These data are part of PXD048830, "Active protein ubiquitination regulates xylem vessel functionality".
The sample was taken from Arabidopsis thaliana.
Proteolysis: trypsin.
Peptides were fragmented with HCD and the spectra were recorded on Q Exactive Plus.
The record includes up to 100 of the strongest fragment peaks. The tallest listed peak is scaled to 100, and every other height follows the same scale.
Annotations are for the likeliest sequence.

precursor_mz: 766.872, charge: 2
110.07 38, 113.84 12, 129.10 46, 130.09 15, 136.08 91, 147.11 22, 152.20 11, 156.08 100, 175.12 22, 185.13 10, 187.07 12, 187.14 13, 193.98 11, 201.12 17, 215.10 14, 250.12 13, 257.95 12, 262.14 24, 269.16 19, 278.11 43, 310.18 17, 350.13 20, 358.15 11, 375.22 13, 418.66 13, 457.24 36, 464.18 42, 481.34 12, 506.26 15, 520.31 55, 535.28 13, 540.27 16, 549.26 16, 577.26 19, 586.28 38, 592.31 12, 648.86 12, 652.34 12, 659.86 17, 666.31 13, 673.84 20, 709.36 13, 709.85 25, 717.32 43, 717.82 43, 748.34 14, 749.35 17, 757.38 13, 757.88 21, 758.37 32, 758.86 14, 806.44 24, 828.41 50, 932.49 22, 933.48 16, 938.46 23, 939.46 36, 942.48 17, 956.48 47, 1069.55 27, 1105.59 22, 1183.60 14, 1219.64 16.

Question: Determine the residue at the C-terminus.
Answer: It is histidine (H).

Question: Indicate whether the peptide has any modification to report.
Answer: Yes: a diglycine remnant of ubiquitin on K7.

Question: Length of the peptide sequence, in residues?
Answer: 12 residues long.

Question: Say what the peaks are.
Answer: 110.07 (H immonium), 136.08 (Y immonium), 156.08 (y1), 187.07 (b2), 250.12 (internal YN-CO), 269.16 (y2), 278.11 (internal YN), 350.13 (b3), 457.24 (y4), 464.18 (b4), 535.28 (y8^2+), 577.26 (b5), 586.28 (y5), 592.31 (y9^2+), 673.84 (y10^2+), 758.37 (precursor-NH3^2+), 828.41 (y6), 938.46 (y7-H2O), 939.46 (y7-NH3), 956.48 (y7), 1069.55 (y8), 1183.60 (y9)

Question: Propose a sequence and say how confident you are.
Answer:
1. ADYNIQK(gg)ESTLH (confidence 99%)

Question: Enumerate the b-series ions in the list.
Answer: b2, b3, b4 and b5.

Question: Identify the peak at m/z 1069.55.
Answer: m/z 1069.55 represents y8, namely the last 8 residues (IQKESTLH), charge 1+.